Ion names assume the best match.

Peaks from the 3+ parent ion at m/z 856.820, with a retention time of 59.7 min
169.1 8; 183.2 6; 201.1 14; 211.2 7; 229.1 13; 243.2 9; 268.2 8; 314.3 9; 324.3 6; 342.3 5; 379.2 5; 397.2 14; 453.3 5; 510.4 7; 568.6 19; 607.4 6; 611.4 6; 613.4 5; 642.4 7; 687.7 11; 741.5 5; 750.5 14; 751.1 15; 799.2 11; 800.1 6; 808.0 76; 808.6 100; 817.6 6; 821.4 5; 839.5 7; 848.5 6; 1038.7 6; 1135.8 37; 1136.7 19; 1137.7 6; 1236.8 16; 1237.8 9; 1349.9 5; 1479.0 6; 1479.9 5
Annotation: y6 at 642.4 | y7 +V at 741.5 | y10 +PTV at 1038.7 | y11 +P at 1135.8 | y11 2+ at 568.6 | y12 +T at 1236.8 | y13 +I at 1349.9 | y14 +E at 1479.0 | b2 +EV at 229.1 | b3 +L at 342.3 | b6 +EAA at 613.4 | y24-H2O 3+ at 808.0 | b2-H2O at 211.2 | b3-H2O at 324.3 | b4-H2O at 453.3 | a3 at 314.3 | a2 or y2-NH3 at 201.1 | y11 iso1 at 1136.7 | y12 iso1 at 1237.8 | y14 iso1 at 1479.9
Assignment: EVLEAAPLPAVEITPPTVVHTSVAK
Confidence in the match: 0.90
Runners-up: none close
PTMs: none | Molecular formula: C117H194N28O36 | Matched intensity: 52% | Backbone bonds with an ion: 10 of 24 | Protein: CH-like domain-containing protein (Tb08.29H22.870, Q57VY9) | Residues: 117-141 | Order not fixed by the main ion series: E1-V2, E4-A6, P7-V11, P16-V18, H20-K25

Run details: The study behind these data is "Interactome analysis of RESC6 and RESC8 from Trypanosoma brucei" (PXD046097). Taxon: Trypanosoma brucei. Proteolytic enzyme: trypsin. MS2 spectra: HCD, acquired on Orbitrap Fusion Lumos. MS2 resolution: low (0.5 m/z tolerance).